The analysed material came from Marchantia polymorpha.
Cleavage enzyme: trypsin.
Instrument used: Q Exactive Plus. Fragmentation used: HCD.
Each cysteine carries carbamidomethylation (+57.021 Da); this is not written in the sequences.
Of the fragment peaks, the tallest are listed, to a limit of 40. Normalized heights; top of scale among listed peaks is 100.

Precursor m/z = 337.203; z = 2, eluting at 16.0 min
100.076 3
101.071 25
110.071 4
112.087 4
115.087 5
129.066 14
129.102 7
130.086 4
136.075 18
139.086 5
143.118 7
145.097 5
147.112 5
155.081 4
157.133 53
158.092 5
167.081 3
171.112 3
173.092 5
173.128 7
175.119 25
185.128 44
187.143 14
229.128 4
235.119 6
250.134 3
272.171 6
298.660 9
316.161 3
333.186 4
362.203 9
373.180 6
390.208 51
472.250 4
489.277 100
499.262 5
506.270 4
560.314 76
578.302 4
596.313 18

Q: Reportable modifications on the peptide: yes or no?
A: None.

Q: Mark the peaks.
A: 489.277 y5; 560.314 y6; 157.133 a2; 390.208 y4; 185.128 b2; 175.119 y1; 143.118 AV-CO internal; 373.180 y4-NH3; 158.092 y1-NH3; 472.250 y5-NH3; 229.128 y2-NH3; 333.186 y3; 112.087 Imm-R-NH3; 171.112 AV internal; 316.161 y3-NH3

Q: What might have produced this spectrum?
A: IAVGSAR (0.98)

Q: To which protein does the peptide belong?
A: Protein kinase domain-containing protein (Mp_7g17560, A0AAF6C0T5), residues 181 to 187.

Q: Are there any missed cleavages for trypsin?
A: The peptide contains none.